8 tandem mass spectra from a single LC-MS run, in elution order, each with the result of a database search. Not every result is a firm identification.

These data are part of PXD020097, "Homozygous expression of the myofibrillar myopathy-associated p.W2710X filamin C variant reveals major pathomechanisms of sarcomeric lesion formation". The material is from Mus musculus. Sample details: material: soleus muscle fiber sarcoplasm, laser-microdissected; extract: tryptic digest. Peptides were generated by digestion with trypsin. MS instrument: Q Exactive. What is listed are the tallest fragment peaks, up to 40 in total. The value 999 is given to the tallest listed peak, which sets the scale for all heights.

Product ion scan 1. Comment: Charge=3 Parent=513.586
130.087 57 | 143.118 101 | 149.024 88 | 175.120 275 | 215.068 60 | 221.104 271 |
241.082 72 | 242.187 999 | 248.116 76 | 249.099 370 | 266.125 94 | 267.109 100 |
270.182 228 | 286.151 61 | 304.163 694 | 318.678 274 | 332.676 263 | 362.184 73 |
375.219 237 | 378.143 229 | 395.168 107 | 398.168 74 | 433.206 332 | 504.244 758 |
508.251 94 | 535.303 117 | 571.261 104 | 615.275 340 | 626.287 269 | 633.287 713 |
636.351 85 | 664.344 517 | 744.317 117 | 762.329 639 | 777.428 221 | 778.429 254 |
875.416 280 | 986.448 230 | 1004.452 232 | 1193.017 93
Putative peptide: K(+27.99)IQHELEEAEER
Confidence in the match: probable
Modified residues: formylation on K1
Theoretical neutral mass: 1537.7373 Da
Explained intensity: 81%
Fragment assignments: 175.120 y1 | 242.187 a2 | 249.099 internal HE-H2O | 266.125 internal QH | 267.109 internal HE | 270.182 b2 | 286.151 y2-H2O | 304.163 y2 | 332.676 b5 2+ | 395.168 internal QHE | 433.206 y3 | 504.244 y4 | 508.251 internal IQHE | 535.303 b4 | 571.261 y9 2+ | 615.275 y5-H2O | 626.287 y10-H2O 2+ | 633.287 y5 | 636.351 a5 | 664.344 b5 | 744.317 y6-H2O | 762.329 y6 | 777.428 b6 | 875.416 y7 | 986.448 y8-H2O | 1004.452 y8

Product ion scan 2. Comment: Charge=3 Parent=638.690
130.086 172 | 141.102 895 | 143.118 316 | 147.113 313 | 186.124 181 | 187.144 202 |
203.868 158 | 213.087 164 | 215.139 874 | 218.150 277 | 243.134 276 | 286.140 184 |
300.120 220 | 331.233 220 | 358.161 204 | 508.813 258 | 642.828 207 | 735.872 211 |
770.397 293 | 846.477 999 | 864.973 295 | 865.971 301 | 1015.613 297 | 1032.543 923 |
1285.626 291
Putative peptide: (+57.02)-KPDSVSVETGKDAVILAK
Confidence in the match: unlikely
Fragment assignments: 130.086 y1-NH3 | 147.113 y1 | 186.124 b1 | 218.150 y2 | 286.140 internal DAV | 300.120 internal PDS | 331.233 y3 | 735.872 b14 2+ | 770.397 b7 | 864.973 y17 2+ | 1015.613 y10

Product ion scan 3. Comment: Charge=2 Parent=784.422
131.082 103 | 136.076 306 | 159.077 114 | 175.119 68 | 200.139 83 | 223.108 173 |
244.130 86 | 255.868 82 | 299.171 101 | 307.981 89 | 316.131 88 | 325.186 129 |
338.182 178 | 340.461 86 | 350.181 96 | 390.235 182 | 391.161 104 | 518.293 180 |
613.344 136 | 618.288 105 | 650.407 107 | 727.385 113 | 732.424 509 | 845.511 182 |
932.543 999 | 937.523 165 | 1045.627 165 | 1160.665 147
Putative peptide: SASYNLSLTLQK(+27.99)SK
Confidence in the match: likely
Close rivals: SASYNLSLTLQKS(+27.99)K [unlikely]
The doubt is over which residue is modified.
Fragment assignments for the first candidate: 131.082 a2 | 136.076 imm(Y) | 159.077 b2 | 244.130 internal K(+27.99)S | 390.235 y3 | 391.161 b4-H2O | 518.293 y4 | 618.288 b6-H2O | 732.424 y6 | 845.511 y7 | 932.543 y8 | 1045.627 y9

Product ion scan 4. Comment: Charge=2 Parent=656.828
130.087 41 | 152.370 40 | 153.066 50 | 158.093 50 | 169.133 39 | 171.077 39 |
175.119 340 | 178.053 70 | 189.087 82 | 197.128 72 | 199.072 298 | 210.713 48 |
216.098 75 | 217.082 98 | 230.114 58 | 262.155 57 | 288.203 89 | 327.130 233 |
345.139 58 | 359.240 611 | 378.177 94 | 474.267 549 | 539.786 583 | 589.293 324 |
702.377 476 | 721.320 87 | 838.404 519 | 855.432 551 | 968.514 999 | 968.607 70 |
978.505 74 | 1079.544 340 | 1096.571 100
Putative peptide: DTQLH(+15.99)LDDALR
Confidence in the match: probable
Modified residues: oxidation on H5
Theoretical neutral mass: 1311.6419 Da
Explained intensity: 88%
Fragment assignments: 158.093 y1-NH3 | 175.119 y1 | 189.087 a2 | 199.072 b2-H2O | 217.082 b2 | 230.114 internal TQ | 288.203 y2 | 327.130 b3-H2O | 345.139 b3 | 359.240 y3 | 474.267 y4 | 539.786 y9-H2O 2+ | 589.293 y5 | 702.377 y6 | 838.404 y7-NH3 | 855.432 y7 | 968.514 y8 | 1079.544 y9-NH3 | 1096.571 y9

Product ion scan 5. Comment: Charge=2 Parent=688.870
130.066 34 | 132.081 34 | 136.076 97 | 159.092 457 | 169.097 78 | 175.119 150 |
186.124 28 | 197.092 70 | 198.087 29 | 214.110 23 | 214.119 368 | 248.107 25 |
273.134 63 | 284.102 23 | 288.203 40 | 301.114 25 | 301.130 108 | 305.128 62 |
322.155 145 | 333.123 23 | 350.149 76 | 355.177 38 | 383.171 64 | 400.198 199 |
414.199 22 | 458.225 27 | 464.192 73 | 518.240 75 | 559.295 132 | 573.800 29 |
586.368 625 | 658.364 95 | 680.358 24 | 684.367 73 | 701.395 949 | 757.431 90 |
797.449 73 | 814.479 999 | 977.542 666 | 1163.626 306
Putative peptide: VNWYLN(+0.98)GQLIR
Confidence in the match: confident
Modified residues: deamidation on N6
Theoretical neutral mass: 1375.7248 Da
Explained intensity: 88%
Fragment assignments: 136.076 imm(Y) | 159.092 imm(W) | 175.119 y1 | 186.124 a2 | 197.092 b2-NH3 | 214.119 b2 | 273.134 internal NW-CO | 288.203 y2 | 301.114 internal N(+0.98)GQ | 301.130 internal NW | 322.155 internal WY-CO | 350.149 internal WY | 383.171 b3-NH3 | 400.198 b3 | 414.199 internal LN(+0.98)GQ | 464.192 internal NWY | 573.800 y9-NH3 2+ | 586.368 y5 | 680.358 parent-NH3 2+ | 684.367 y6-NH3 | 701.395 y6 | 797.449 y7-NH3 | 814.479 y7 | 977.542 y8 | 1163.626 y9

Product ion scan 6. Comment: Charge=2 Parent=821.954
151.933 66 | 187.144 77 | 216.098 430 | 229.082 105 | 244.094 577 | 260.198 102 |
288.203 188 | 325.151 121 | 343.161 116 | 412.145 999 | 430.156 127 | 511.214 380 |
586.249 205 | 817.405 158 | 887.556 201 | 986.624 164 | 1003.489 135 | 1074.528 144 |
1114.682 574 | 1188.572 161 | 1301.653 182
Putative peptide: (+27.99)-AENSVGAVASSAVLVIK
Confidence in the match: possible
Fragment assignments: 216.098 internal EN-CO | 229.082 b2 | 244.094 internal EN | 260.198 y2 | 412.145 b4-H2O | 430.156 b4 | 511.214 b5-H2O | 586.249 b6 | 887.556 y9 | 986.624 y10 | 1114.682 y12

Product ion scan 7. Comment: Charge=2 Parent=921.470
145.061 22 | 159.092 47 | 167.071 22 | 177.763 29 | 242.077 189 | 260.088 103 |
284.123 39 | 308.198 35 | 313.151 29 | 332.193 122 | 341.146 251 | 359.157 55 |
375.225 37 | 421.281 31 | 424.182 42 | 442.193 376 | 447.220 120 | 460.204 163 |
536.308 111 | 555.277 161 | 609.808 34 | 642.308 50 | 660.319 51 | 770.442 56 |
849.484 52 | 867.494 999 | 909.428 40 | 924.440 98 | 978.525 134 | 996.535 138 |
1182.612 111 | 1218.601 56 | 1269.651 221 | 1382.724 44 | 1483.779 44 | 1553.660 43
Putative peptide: (+57.02)-DSVTLSWEPPLIDGGAK
Confidence in the match: likely
Fragment assignments: 145.061 a1 | 159.092 imm(W) | 242.077 b2-H2O | 260.088 b2 | 308.198 internal PPL | 332.193 y4 | 341.146 b3-H2O | 359.157 b3 | 421.281 internal PPLI | 442.193 b4-H2O | 447.220 y5 | 460.204 b4 | 536.308 internal PPLID | 555.277 b5-H2O | 642.308 b6-H2O | 660.319 b6 | 770.442 y8 | 849.484 y9-H2O | 867.494 y9 | 978.525 y10-H2O | 996.535 y10 | 1182.612 y11 | 1269.651 y12 | 1382.724 y13 | 1483.779 y14

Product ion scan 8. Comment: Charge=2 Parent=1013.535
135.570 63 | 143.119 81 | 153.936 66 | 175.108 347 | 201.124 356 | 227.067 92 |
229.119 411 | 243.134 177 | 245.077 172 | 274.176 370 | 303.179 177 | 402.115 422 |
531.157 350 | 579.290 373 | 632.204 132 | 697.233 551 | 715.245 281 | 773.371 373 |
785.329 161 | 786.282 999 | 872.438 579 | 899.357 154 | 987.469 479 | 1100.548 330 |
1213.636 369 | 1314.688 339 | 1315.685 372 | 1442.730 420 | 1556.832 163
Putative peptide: DLLELQTLIDVH(+57.02)FEQR
Confidence in the match: likely
Fragment assignments: 201.124 a2 | 229.119 b2 | 243.134 internal LE | 303.179 y2 | 579.290 y4 | 773.371 y5 | 872.438 y6 | 987.469 y7 | 1100.548 y8 | 1213.636 y9 | 1314.688 y10 | 1315.685 y10 isotope | 1442.730 y11